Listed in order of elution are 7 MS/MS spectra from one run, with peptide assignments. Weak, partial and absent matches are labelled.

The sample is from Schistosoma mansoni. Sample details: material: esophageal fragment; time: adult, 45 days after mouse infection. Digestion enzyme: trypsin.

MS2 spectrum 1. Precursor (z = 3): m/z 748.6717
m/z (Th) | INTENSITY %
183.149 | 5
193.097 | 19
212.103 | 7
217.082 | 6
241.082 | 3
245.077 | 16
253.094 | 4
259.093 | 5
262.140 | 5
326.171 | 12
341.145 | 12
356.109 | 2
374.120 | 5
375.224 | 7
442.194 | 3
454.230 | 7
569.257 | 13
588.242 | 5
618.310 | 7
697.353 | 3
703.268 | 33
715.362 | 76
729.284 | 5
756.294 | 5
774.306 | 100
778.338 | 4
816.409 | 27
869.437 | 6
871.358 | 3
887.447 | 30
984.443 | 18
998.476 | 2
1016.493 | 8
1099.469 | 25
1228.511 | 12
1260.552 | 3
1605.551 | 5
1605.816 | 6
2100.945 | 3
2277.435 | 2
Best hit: [Carbamidomethyl]-YTEHDAPIDEEATPNELDK
Confidence: moderate, 65%
Other contenders: YTEH[Carbamidomethyl]DAPIDEEATPNELDK, very low, 5%
The site of the modification is ambiguous.
Assignments (best match):
262.140,y(2) +DK
375.224,y(3) +L
618.310,y(5) +NE
715.362,y(6) +P
816.409,y(7) +T
887.447,y(8) +A
1016.493,y(9) +E
1260.552,y(11) +DE
588.242,b(4)
703.268,b(5) +D
774.306,b(6) +A
871.358,b(7) +P
984.443,b(8) +I
1099.469,b(9) +D
1228.511,b(10) +E
697.353,y(6)-H2O
869.437,y(8)-H2O
998.476,y(9)-H2O
756.294,b(6)-H2O
193.097,a(1)
212.103,int. PN
217.082,int. DE-CO
241.082,int. EE-H2O
245.077,int. DE
253.094,int. HD
259.093,int. EE
326.171,int. PID
341.145,int. PNE
356.109,int. DEE-H2O
374.120,int. DEE
442.194,int. TPNE
454.230,int. PNEL
569.257,int. PNELD

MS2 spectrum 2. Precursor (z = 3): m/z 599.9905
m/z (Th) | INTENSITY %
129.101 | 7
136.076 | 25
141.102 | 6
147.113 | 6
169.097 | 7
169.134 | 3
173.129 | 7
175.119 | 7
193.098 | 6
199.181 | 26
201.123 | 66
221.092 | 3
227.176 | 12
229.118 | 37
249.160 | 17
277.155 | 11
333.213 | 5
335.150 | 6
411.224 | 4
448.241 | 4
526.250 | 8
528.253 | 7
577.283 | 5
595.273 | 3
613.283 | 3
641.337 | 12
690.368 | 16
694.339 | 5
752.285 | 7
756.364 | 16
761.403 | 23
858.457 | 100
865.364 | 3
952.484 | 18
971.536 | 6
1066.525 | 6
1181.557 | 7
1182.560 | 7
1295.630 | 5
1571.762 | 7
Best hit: ILYLIDNPVDLSHER as its M+1 isotope
Confidence: very high, 99%
Intensity explained: 27%
Assignments:
175.119,y(1) +R
528.253,y(4) +SHE
641.337,y(5) +L
756.364,y(6) +D
952.484,y(8) +PV
1066.525,y(9) +N
1181.557,y(10) +D
227.176,b(2) +IL
199.181,a(2)
136.076,immonium Y
1182.560,y(10) 13C

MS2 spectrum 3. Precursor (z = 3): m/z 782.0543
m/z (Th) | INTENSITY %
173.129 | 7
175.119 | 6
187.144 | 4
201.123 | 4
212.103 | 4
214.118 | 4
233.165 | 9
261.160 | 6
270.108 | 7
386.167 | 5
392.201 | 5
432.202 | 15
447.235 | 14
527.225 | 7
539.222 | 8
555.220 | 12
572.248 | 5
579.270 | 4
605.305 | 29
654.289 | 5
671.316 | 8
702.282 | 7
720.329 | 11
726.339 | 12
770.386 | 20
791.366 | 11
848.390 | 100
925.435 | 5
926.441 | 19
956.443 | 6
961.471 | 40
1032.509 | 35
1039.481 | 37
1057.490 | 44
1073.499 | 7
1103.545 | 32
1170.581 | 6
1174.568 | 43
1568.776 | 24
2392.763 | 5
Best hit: WN[Deamidated]GNVVVGETLAAALGADGTHYK
Confidence: high, 95%
Intensity explained: 74%
Taxon: Schistosoma mansoni
Assignments:
447.235,y(3) +HYK
605.305,y(5) +GT
720.329,y(6) +D
791.366,y(7) +A
848.390,y(8) +G
961.471,y(9) +L
1032.509,y(10) +A
1103.545,y(11) +A
1174.568,y(12) +A
572.248,b(5)
671.316,b(6) +V
770.386,b(7) +V
956.443,b(9) +GE
1057.490,b(10) +T
1170.581,b(11) +L
555.220,b(5)-NH3
654.289,b(6)-NH3
1039.481,b(10)-H2O
214.118,int. NV
386.167,int. N[Deamidated]GNV

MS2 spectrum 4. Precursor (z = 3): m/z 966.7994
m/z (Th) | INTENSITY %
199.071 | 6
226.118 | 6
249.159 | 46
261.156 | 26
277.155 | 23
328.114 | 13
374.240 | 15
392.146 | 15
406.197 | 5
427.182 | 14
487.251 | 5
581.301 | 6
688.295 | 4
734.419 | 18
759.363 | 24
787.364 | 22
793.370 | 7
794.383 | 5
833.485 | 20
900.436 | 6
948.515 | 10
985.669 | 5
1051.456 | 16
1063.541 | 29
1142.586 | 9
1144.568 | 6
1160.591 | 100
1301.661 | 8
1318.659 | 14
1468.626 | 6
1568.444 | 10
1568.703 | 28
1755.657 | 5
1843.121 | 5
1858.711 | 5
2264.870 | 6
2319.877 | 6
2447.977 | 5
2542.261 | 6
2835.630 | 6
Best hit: YLESSNVEELSSELGTPN[Deamidated]DVFNVINK
Confidence: high, 90%
Intensity explained: 65%
Taxon: Schistosoma mansoni
Assignments:
261.156,y(2) +NK
374.240,y(3) +I
734.419,y(6) +FNV
833.485,y(7) +V
948.515,y(8) +D
1063.541,y(9) +N[Deamidated]
1160.591,y(10) +P
1318.659,y(12) +GT
277.155,b(2) +YL
406.197,b(3) +E
793.370,b(7)
1051.456,b(9) +EE
1142.586,y(10)-H2O
249.159,a(2)
328.114,int. PN[Deamidated]D
427.182,int. PN[Deamidated]DV
688.295,int. PN[Deamidated]DVFN

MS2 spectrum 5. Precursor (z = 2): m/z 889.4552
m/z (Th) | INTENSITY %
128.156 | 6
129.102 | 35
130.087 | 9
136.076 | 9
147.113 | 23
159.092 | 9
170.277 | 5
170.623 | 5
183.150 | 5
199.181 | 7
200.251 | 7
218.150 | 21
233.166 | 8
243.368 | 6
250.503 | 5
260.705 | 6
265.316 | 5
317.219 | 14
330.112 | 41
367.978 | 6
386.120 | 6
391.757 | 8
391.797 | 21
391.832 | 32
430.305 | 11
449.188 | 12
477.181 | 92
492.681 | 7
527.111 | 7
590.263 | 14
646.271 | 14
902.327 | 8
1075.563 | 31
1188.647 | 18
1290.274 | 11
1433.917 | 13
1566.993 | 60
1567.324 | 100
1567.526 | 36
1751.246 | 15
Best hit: C[Pyro-carbamidomethyl]SVFLLDSETNVLVAK
Confidence: moderate, 70%
Assignments:
147.113,y(1) +K
218.150,y(2) +A
317.219,y(3) +V
430.305,y(4) +L
1075.563,y(10)
1188.647,y(11) +L
330.112,b(3) +C[Pyro-carbamidomethyl]SV
477.181,b(4) +F
590.263,b(5) +L
129.102,y(1)-H2O
130.087,y(1)-NH3
449.188,a(4)

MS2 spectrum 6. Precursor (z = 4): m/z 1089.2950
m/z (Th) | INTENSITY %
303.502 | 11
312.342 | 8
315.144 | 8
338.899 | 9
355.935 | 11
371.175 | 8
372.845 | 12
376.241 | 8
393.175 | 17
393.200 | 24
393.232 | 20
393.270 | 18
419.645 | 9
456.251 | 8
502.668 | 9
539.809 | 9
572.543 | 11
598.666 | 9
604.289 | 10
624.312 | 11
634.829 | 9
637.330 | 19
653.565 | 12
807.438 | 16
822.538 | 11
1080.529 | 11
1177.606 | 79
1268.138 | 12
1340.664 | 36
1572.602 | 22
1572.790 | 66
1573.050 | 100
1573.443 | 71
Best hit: GGKNTHFVTQWVNYADNNILPSVATWVYPC[Carbamidomethyl]LGITQFNK as its M+1 isotope
Confidence: low, 45%
Assignments:
637.330,y(5)
807.438,y(7) +GI
1177.606,y(10) +PC[Carbamidomethyl]L
1340.664,y(11) +Y
1080.529,b(19)^2+
371.175,int. PC[Carbamidomethyl]L

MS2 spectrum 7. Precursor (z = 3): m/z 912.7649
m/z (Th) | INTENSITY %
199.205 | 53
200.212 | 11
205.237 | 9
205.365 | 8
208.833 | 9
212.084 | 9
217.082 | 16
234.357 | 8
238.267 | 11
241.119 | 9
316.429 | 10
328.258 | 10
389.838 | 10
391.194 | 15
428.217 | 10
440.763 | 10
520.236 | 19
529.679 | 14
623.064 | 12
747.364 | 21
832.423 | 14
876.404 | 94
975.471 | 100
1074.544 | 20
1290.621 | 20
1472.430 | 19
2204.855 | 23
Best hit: VFGETLGQVEADAESEVVEQVESER
Confidence: high, 90%
Intensity explained: 59%
Assignments:
391.194,y(3) +SER
520.236,y(4) +E
747.364,y(6) +QV
876.404,y(7) +E
975.471,y(8) +V
1074.544,y(9) +V
1290.621,y(11) +SE
832.423,b(8)
217.082,int. ES
428.217,int. QVEA